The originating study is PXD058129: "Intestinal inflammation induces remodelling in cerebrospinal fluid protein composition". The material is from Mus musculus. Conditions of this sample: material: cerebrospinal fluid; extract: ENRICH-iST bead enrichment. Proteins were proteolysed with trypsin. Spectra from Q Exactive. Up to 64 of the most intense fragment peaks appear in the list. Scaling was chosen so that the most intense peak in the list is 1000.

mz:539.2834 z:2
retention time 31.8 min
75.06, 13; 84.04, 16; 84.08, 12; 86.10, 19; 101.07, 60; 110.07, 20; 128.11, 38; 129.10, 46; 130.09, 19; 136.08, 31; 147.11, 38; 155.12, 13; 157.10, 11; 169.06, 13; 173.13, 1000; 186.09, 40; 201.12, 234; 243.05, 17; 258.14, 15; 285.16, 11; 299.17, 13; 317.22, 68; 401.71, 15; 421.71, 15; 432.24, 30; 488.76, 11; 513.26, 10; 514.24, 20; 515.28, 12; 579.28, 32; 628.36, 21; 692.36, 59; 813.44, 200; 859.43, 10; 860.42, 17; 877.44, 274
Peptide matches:
#1 TVGQLM[Oxidation]DGLK: secure, 99%
Modified residues: oxidation on M6 | Monoisotopic mass: 1076.5536 Da | Explained intensity: 92% | Backbone bonds with an ion: 8 of 9 | Source protein: Autotaxin (Enpp2, Q9R1E6) | Protein positions: 334-343 | Taxon: Mus musculus | Measured neutral mass: 1076.552 Da | Stretches of unproven order: G8-L9
Peak assignments: 84.04 = Q-NH3 immonium; 84.08 = K-NH3 immonium; 86.10 = L/I immonium; 101.07 = Q immonium; 129.10 = y1-H2O; 130.09 = y1-NH3; 147.11 = y1; 157.10 = int VG; 173.13 = a2; 186.09 = int GQ; 201.12 = b2; 258.14 = b3; 285.16 = int VGQ; 299.17 = int GQL; 317.22 = y3; 401.71 = y7-H2O^2+; 432.24 = y4; 488.76 = y9^2+; 515.28 = y5-CH4SO; 579.28 = y5; 628.36 = y6-CH4SO; 692.36 = y6; 813.44 = y8-CH4SO; 859.43 = y8-H2O; 860.42 = y8-NH3; 877.44 = y8